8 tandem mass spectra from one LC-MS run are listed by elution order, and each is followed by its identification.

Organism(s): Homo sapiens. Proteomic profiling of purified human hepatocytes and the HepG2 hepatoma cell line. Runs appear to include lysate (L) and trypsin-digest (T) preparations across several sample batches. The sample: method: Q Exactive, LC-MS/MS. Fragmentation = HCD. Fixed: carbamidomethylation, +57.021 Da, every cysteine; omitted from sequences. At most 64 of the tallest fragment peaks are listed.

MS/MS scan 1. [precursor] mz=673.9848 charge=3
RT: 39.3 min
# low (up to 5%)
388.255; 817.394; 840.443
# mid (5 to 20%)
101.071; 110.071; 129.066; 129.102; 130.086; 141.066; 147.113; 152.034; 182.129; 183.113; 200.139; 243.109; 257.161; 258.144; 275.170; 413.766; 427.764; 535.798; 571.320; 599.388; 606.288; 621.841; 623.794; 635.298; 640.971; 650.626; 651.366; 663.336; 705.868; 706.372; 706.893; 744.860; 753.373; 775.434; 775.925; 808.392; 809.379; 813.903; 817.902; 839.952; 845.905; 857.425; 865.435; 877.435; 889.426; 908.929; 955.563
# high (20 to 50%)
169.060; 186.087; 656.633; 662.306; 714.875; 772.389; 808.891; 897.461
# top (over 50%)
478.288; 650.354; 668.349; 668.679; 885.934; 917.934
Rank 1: GQGSM(+15.99)DEGTADERAPLIRT - confident, 99%
Molecular formula: C80H134N26O33S
Protein match: Lysosome membrane protein 2 (SCARB2, Q14108)
Location: 460-478
Residues whose order the peaks leave open: G1-Q2, R13-A14, P15-T19
Ions assigned: 101.071 is imm(Q), 169.060 is b2-NH3, 186.087 is b2, 243.109 is b3, 413.766 is y7++, 478.288 is y8++, 535.798 is y9++, 571.320 is y10++, 599.388 is y5, 621.841 is y11++, 650.354 is y12++, 705.868 is y13-H2O++, 706.372 is y13-H2O++ isotope, 714.875 is y13++, 772.389 is y14++, 813.903 is y15-CH4SO++, 845.905 is y15++, 857.425 is y16-CH4SO++, 885.934 is y17-CH4SO++, 889.426 is y16++, 908.929 is y17-H2O++, 917.934 is y17++, 955.563 is y8

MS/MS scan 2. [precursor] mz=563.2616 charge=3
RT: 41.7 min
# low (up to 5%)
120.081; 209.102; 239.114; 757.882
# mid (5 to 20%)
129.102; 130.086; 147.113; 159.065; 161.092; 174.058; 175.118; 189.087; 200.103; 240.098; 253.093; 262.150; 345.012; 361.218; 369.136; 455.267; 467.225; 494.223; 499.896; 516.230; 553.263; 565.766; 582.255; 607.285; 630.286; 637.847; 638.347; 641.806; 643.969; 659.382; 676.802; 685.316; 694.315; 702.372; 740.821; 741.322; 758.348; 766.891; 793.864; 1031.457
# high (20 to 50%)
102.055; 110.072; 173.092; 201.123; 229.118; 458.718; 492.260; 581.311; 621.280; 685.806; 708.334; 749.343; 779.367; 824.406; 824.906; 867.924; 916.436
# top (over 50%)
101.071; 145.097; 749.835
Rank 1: TAQQEVDHATDMVSR - confident, 99%
Molecular formula: C67H110N22O27S
Protein match: Ras GTPase-activating-like protein IQGAP2 (IQGAP2, Q13576)
Location: 1328-1342
Residues whose order the peaks leave open: none
Ions assigned: 101.071 is imm(Q), 102.055 is imm(E), 110.072 is imm(H), 145.097 is a2, 173.092 is b2, 175.118 is y1, 200.103 is internal-AQ, 201.123 is internal-EV-CO, 209.102 is internal-HA, 229.118 is internal-EV, 253.093 is internal-DH, 262.150 is y2, 361.218 is y3, 458.718 is y8++, 492.260 is y4, 516.230 is y9++, 565.766 is y10++, 607.285 is y5, 621.280 is y11-H2O++, 630.286 is y11++, 685.316 is y12-H2O++, 685.806 is y12-NH3++, 694.315 is y12++, 708.334 is y6, 749.343 is y13-H2O++, 749.835 is y13-NH3++, 758.348 is y13++, 779.367 is y7, 793.864 is y14++, 916.436 is y8, 1031.457 is y9

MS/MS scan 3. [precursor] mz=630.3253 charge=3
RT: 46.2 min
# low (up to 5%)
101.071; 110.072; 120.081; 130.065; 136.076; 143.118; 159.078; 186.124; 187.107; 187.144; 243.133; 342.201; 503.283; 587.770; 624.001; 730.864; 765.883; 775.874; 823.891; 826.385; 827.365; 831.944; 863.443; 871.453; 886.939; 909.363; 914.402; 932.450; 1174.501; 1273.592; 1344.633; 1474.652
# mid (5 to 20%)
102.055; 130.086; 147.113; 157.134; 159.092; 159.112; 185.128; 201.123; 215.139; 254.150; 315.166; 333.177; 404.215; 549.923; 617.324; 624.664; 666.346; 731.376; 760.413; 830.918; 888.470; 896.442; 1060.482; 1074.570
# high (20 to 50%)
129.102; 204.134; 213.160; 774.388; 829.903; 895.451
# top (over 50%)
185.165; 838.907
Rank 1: VLESEGTRESAINVAEGK - confident, 99%
Molecular formula: C78H133N23O31
Protein match: Stomatin-like protein 2, mitochondrial (STOML2, Q9UJZ1)
Location: 204-221
Residues whose order the peaks leave open: G6-E9, S10-I12
Ions assigned: 102.055 is imm(E), 129.102 is y1-H2O, 130.086 is y1-NH3, 147.113 is y1, 157.134 is internal-AI-CO, 159.078 is internal-GT, 185.128 is internal-AI, 185.165 is a2, 186.124 is y2-H2O, 187.107 is y2-NH3, 204.134 is y2, 213.160 is b2, 215.139 is internal-LE-CO, 243.133 is internal-LE, 315.166 is y3-H2O, 333.177 is y3, 342.201 is b3, 404.215 is y4, 503.283 is y5, 617.324 is y6, 666.346 is y13++, 730.864 is y14++, 765.883 is y15-NH3++, 774.388 is y15++, 829.903 is y16-H2O++, 838.907 is y16++, 871.453 is y9-NH3, 886.939 is y17-NH3++, 888.470 is y9, 895.451 is y17++

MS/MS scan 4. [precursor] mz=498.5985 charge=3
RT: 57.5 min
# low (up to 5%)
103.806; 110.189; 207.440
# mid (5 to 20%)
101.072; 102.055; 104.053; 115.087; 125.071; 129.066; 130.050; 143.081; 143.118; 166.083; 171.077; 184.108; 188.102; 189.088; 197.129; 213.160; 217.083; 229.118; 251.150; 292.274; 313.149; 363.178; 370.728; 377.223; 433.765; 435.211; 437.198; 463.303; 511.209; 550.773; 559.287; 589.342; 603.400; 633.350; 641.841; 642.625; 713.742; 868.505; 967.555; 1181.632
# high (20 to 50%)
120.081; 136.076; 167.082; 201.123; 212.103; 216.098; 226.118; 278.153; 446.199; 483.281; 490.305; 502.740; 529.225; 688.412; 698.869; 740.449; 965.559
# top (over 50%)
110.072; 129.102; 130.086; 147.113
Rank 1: PNTSEPQHLLVMK - confident, 99%
Molecular formula: C65H108N18O20S
Protein match: Sodium/potassium-transporting ATPase subunit alpha-1 (ATP1A1, P05023)
Location: 496-508
Residues whose order the peaks leave open: S4-E5
Ions assigned: 101.072 is imm(Q), 102.055 is imm(E), 104.053 is imm(M), 110.072 is imm(H), 129.102 is y1-H2O, 130.086 is y1-NH3, 147.113 is y1, 171.077 is internal-TS-H2O, 184.108 is a2, 188.102 is internal-NT-CO, 189.088 is internal-TS, 212.103 is b2, 213.160 is internal-LV, 216.098 is internal-NT, 217.083 is internal-SE, 226.118 is internal-PQ, 251.150 is internal-HL, 278.153 is y2, 313.149 is b3, 363.178 is internal-PQH, 370.728 is y6++, 377.223 is y3, 437.198 is b8-H2O++, 446.199 is b8++, 463.303 is internal-HLLV, 483.281 is y8++, 490.305 is y4, 502.740 is b9++, 511.209 is b5-H2O, 529.225 is b5, 550.773 is b10-NH3++, 559.287 is b10++, 589.342 is internal-PQHLL, 641.841 is y11++, 688.412 is internal-PQHLLV, 698.869 is y12++, 740.449 is y6, 868.505 is y7, 965.559 is y8, 1181.632 is y10

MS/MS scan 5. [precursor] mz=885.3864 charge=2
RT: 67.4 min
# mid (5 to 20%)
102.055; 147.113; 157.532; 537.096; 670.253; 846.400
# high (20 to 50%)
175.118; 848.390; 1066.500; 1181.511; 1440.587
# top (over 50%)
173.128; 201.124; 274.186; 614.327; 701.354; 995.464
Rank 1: SLEDGSDAFM(+15.99)SPQDVR - confident, 99%
Molecular formula: C72H112N20O30S
Protein match: Large neutral amino acids transporter small subunit 3 (SLC43A1, O75387)
Location: 267-282
Residues whose order the peaks leave open: S1-L2, D4-S6, P12-D14
Ions assigned: 102.055 is imm(E), 173.128 is a2, 175.118 is y1, 201.124 is b2, 274.186 is y2, 614.327 is y5, 701.354 is y6, 848.390 is y7, 995.464 is y8, 1066.500 is y9, 1181.511 is y10, 1440.587 is y13

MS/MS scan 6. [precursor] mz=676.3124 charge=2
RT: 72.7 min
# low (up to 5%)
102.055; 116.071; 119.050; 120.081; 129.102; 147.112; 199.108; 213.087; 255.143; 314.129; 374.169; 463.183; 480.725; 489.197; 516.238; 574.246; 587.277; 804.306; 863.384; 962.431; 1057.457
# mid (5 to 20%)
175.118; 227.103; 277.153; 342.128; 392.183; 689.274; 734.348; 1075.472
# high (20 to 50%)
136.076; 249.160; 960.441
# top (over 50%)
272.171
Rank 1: YIDPEFAEDPR - confident, 99%
Molecular formula: C61H86N14O21
Protein match: Cytochrome c oxidase assembly protein COX11, mitochondrial (COX11, Q9Y6N1)
Location: 238-248
Residues whose order the peaks leave open: Y1-I2, E8-D9
Ions assigned: 102.055 is imm(E), 120.081 is imm(F), 136.076 is imm(Y), 175.118 is y1, 199.108 is internal-PE-CO, 213.087 is internal-DP, 227.103 is internal-PE, 249.160 is a2, 255.143 is y2-NH3, 272.171 is y2, 277.153 is b2, 342.128 is internal-DPE, 374.169 is b3-H2O, 392.183 is b3, 463.183 is internal-FAED, 480.725 is y8++, 489.197 is internal-DPEF, 516.238 is y4, 574.246 is internal-PEFAE, 587.277 is y5, 689.274 is internal-PEFAED, 734.348 is y6, 863.384 is y7, 960.441 is y8, 1057.457 is y9-H2O, 1075.472 is y9

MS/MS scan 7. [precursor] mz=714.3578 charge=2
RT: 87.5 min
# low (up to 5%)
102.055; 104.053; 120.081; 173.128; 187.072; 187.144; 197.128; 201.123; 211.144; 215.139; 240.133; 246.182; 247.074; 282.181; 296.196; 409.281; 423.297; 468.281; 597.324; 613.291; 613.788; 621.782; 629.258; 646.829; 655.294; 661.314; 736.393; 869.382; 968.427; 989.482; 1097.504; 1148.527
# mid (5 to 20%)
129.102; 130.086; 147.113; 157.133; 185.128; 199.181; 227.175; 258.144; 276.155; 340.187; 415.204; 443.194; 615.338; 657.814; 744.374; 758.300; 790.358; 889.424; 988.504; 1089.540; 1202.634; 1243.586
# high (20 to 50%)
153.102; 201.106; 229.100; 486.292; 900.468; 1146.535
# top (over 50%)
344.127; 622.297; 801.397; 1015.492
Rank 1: LAPMDVGEEPLEK - confident, 99%
Molecular formula: C62H102N14O22S
Protein match: Ectonucleotide pyrophosphatase/phosphodiesterase family member 1 (ENPP1, P22413)
Location: 50-62
Residues whose order the peaks leave open: P10-L11
Ions assigned: 102.055 is imm(E), 104.053 is imm(M), 129.102 is y1-H2O, 130.086 is y1-NH3, 147.113 is y1, 157.133 is a2, 185.128 is b2, 187.072 is internal-GE, 201.106 is internal-PM-CO, 211.144 is internal-PL, 229.100 is internal-PM, 247.074 is internal-MD, 258.144 is y2-H2O, 276.155 is y2, 282.181 is b3, 340.187 is internal-EPL, 344.127 is internal-PMD, 443.194 is internal-PMDV, 468.281 is y4-H2O, 486.292 is y4, 597.324 is y5-H2O, 613.291 is y11-H2O++, 613.788 is y11-NH3++, 615.338 is y5, 622.297 is y11++, 629.258 is internal-PMDVGE, 657.814 is y12++, 744.374 is y6, 801.397 is y7, 900.468 is y8, 1015.492 is y9, 1146.535 is y10, 1243.586 is y11

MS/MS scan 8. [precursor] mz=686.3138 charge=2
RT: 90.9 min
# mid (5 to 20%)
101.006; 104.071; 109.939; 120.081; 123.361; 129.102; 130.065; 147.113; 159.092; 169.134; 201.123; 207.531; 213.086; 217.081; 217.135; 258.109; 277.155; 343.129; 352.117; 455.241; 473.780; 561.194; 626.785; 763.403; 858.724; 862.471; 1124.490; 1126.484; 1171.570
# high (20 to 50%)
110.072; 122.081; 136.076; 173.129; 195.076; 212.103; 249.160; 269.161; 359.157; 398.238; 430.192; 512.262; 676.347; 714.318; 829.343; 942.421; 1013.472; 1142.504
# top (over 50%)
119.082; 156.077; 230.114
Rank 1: TQEALDSDGWLH - confident, 99%
Molecular formula: C59H86N16O22
Protein match: Long-chain-fatty-acid--CoA ligase 5 (ACSL5, Q9ULC5)
Location: 511-522
Residues whose order the peaks leave open: T1-Q2, S7-D8
Ions assigned: 110.072 is imm(H), 156.077 is y1, 159.092 is imm(W), 212.103 is b2-H2O, 213.086 is b2-NH3, 230.114 is b2, 258.109 is internal-QE, 269.161 is y2, 359.157 is b3, 430.192 is b4, 455.241 is y3, 512.262 is y4, 626.785 is y11-H2O++, 714.318 is y6, 829.343 is y7, 942.421 is y8, 1013.472 is y9, 1124.490 is y10-H2O, 1142.504 is y10